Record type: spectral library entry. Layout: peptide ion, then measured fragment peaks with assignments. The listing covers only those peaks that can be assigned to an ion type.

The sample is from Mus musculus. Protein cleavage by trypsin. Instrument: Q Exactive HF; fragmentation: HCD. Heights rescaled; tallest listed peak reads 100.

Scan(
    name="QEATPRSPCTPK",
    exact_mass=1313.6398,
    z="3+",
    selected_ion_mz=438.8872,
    mz=[101.072,102.055,129.102,130.087,147.113,226.156,240.099,241.082,244.166,432.883,443.234,476.719,493.755,527.243,529.278,584.781,642.305],
    intensity=[18.4,16.5,100.0,43.8,78.1,26.7,21.8,32.8,85.1,67.6,91.5,20.4,33.1,35.1,49.3,16.8,22.3],
    assignment=["a1","imm. E","y1-H2O","y1-NH3","y1","y2-H2O","b2-H2O","b2-NH3","y2","prec-H2O^3","y8^2","b9-H2O^2","y9^2","b5","y10^2","b11^2","int PRSPCT"]
)
Reliability: 99%

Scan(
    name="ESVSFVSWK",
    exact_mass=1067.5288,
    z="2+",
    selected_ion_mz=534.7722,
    mz=[102.055,120.081,129.102,130.086,147.113,159.091,189.087,199.072,217.082,298.141,316.164,333.191,334.177,385.172,403.196,420.224,519.294,666.361,753.391,852.461],
    intensity=[28.6,66.7,48.9,42.5,85.7,25.4,19.5,36.1,12.0,17.1,14.6,35.7,12.6,18.6,9.6,73.8,50.9,38.4,100.0,17.4],
    assignment=["a1","imm. F","y1-H2O","y1-NH3","y1","imm. W","a2","b2-H2O","b2","b3-H2O","y2-NH3","y2","int VSF","b4-H2O","y3-NH3","y3","y4","y5","y6","y7"]
)
Reliability: 99%

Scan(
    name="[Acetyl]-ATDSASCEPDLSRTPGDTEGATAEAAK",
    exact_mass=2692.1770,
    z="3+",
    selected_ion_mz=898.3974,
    mz=[114.055,129.102,147.112,197.092,215.103,217.081,218.150,286.102,289.186,304.114,312.118,330.129,399.151,417.161,418.229,470.188,488.197,557.221,609.285,718.371,781.377,837.924,934.954,943.957,948.462,999.464,1008.482,1059.985,1094.488,1103.502,1139.022,1182.543,1217.566],
    intensity=[8.5,8.7,10.7,11.5,13.1,25.0,11.3,26.0,18.5,11.0,36.4,31.6,68.0,22.9,8.9,56.8,18.2,8.6,10.1,16.1,15.0,32.4,8.3,100.0,17.9,11.8,24.6,50.3,11.5,77.7,29.5,18.4,12.3],
    assignment=["b1","y1-H2O","y1","b2-H2O","b2","int TD","y2","int TDS-H2O","y3","int TDS","b3-H2O","b3","b4-H2O","b4","y4","b5-H2O","b5","b6-H2O","y13^2","y8","y16^2","y17^2","y19-H2O^2","y19^2","y10","y20-H2O^2","y20^2","y21^2","y22-H2O^2","y22^2","y23^2","y24^2","y13"]
)
Reliability: 99%

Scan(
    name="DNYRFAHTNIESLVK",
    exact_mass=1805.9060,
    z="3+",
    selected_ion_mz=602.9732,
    mz=[102.055,110.072,120.081,129.102,130.086,136.076,147.113,173.128,201.123,216.099,246.182,446.300,452.707,494.223,503.230,551.246,560.251,575.341,596.972,597.307,616.793,672.310,681.314,688.419,715.826,724.830,772.367,772.869,802.469,903.513],
    intensity=[15.6,47.6,15.5,81.2,65.2,14.0,100.0,60.7,23.5,10.6,17.0,11.1,16.9,10.7,15.3,14.8,37.3,12.3,27.6,36.9,21.9,15.2,27.9,10.1,60.9,38.5,12.9,16.2,11.7,13.2],
    assignment=["imm. E","imm. H","imm. F","y1-H2O","y1-NH3","imm. Y","y1","int SL-CO","int SL","int TN","y2","y4","b7^2","b8-H2O^2","b8^2","b9-H2O^2","b9^2","y5","prec-H2O^3","prec-H2O^3 M+1","b10^2","b11-H2O^2","b11^2","y6","b12-H2O^2","b12^2","b13-H2O^2","b13-H2O^2 M+1","y7","y8"]
)
Reliability: 99%

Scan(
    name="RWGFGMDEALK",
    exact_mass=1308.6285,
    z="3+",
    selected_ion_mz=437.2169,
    mz=[102.055,104.053,112.087,120.081,129.102,130.086,147.113,159.092,161.074,189.070,201.087,217.082,245.077,260.197,316.114,331.233,343.187,372.215,383.180,400.209,429.199,442.267,460.275,519.283,547.278,575.303,587.266,604.299,706.337,735.345,763.364,850.369],
    intensity=[3.6,33.8,5.9,100.0,19.7,14.0,33.0,8.4,8.2,3.4,3.6,4.0,15.6,18.1,23.5,13.8,3.7,7.4,3.1,59.9,3.1,6.4,14.5,19.9,19.5,43.0,3.0,63.0,8.8,3.3,17.2,3.7],
    assignment=["imm. E","imm. M","imm. R-NH3","imm. F","y1-H2O","y1-NH3","y1","imm. W","int GM-CO","int GM","int EA","int DE-CO","int DE","y2","int DEA","y3","b2","a3","b3-NH3","b3","int DEAL","y4-H2O","y4","a4","b4","y5","b5-NH3","b5","y6","b6","y7","b7"]
)
Reliability: 99%